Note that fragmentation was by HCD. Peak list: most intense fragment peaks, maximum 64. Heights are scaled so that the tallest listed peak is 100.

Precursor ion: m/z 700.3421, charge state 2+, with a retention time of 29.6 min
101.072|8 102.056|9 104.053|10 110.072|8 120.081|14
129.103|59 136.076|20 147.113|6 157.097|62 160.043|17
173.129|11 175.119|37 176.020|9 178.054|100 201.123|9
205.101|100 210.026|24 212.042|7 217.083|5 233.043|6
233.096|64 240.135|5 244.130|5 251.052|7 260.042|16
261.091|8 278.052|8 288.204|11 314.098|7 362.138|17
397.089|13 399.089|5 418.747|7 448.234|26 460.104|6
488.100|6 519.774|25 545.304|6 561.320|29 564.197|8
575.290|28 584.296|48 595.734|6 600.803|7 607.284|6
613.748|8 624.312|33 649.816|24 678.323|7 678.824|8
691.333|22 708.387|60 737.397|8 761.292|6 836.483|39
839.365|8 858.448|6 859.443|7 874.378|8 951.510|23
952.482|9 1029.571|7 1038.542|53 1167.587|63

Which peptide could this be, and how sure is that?
TMESDKFIC(cam)IR [0.99]

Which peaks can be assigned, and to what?
mz,ion
102.056,immonium E
104.053,immonium M
120.081,immonium F
175.119,y1
205.101,a2
217.083,ES internal
233.096,b2
244.130,DK internal
261.091,ME internal
288.204,y2
362.138,b3
418.747,y6++
448.234,y3
519.774,y8++
561.320,y4
564.197,b5
575.290,y9-H2O++
584.296,y9++
649.816,y10++
691.333,parent-H2O++
708.387,y5
836.483,y6
839.365,b7
951.510,y7
1038.542,y8
1167.587,y9

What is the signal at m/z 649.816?
m/z 649.816 is assigned as y10++, that is, the last 10 residues (MESDKFICIR), charge 2+.

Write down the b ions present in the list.
b2, b3, b5 and b7.